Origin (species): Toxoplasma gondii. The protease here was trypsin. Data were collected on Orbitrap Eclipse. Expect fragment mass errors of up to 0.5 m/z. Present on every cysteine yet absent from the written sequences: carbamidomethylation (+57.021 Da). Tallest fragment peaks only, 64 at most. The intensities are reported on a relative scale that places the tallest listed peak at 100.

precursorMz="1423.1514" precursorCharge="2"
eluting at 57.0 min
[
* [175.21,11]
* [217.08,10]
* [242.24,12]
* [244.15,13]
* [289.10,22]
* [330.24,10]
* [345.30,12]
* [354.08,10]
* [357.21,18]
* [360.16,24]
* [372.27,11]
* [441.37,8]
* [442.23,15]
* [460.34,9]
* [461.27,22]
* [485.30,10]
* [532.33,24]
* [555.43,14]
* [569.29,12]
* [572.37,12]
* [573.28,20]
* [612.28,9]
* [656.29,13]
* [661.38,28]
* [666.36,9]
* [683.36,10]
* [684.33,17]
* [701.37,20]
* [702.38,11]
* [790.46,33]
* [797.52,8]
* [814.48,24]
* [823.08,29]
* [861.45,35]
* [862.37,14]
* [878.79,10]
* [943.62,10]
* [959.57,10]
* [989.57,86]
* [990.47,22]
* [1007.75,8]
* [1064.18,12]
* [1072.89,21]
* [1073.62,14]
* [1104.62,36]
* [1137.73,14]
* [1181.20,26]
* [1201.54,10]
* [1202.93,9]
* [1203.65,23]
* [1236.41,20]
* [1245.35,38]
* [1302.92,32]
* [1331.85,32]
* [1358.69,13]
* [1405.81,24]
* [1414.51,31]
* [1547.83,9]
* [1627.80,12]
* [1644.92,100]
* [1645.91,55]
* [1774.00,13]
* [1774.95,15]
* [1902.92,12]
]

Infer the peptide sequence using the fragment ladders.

A precursor at m/z 1423.1514 with charge 2+ means a neutral mass of 2844.288 Da.

Take water plus a proton (19.018) as the start and read the y series from the C-terminus:
y1 175.21: +156.19 = R
y? 289.10: +113.89 = a gap consistent with N, or G + G
y? 360.16: +71.06 = A
y? 461.27: +101.11 = T
y? 532.33: +71.06 = A
y? 661.38: +129.05 = E
y? 790.46: +129.08 = E
y? 861.45: +70.99 = A
y? 989.57: +128.12 = K/Q
y? 1104.62: +115.05 = D
y? 1203.65: +99.03 = V
y? 1331.85: +128.20 = K/Q
y? 1547.83: +215.98 = a gap consistent with D + T, or E + S
y? 1644.92: +97.09 = P
y? 1774.00: +129.08 = E
y? 1902.92: +128.92 = E
Remainder from the last y ion to MH+: 942.38 = an unassigned stretch

b ladder as read from the N-terminus, with a proton (1.007) as the base:
b2 242.24: +241.23 = a gap consistent with K/Q + L/I
b3 357.21: +114.97 = D
b? 485.30: +128.09 = a gap consistent with K/Q, or A + G
b? 572.37: +87.07 = S
b? 701.37: +129.00 = E
b? 814.48: +113.11 = L/I
b? 943.62: +129.14 = E
b? 1201.54: +257.92 = a gap consistent with E + E

The steps fix {241.23}D{128.09}SELEEEP{215.98}(K/Q)VD(K/Q)AEEATA{113.89}R, where a mass stands for residues that they leave open. Any L could be I.

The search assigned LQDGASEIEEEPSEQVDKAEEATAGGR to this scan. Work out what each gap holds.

LQ weighs 241.143, for the gap of 241.23.
GA weighs 128.059, for the gap of 128.09.
SE weighs 216.075, for the gap of 215.98.
GG weighs 114.043, for the gap of 113.89.
Its calculated mass is 2844.290 Da, and the precursor gives 2844.288.

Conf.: 0.99
Peak annotations:
ion	m/z
y1	175.21
b2	242.24
y3	289.10
b3	357.21
y4	360.16
y5	461.27
b5	485.30
y6	532.33
b6-NH3	555.43
b6	572.37
y7	661.38
y13(2+)	666.36
b7-H2O	683.36
b7-NH3	684.33
b7	701.37
b7 isotope	702.38
y8	790.46
b8-NH3	797.52
b8	814.48
y16(2+)	823.08
y9	861.45
y9 isotope	862.37
b9	943.62
y10	989.57
y10 isotope	990.47
y19-H2O(2+)	1007.75
y20-H2O(2+)	1064.18
y11	1104.62
y21(2+)	1137.73
y22(2+)	1181.20
b11	1201.54
y12	1203.65
y24(2+)	1245.35
y25(2+)	1302.92
y13	1331.85
prec-H2O(2+)	1414.51
y15	1547.83
y16-NH3	1627.80
y16	1644.92
y16 isotope	1645.91
y17	1774.00
y17 isotope	1774.95
y18	1902.92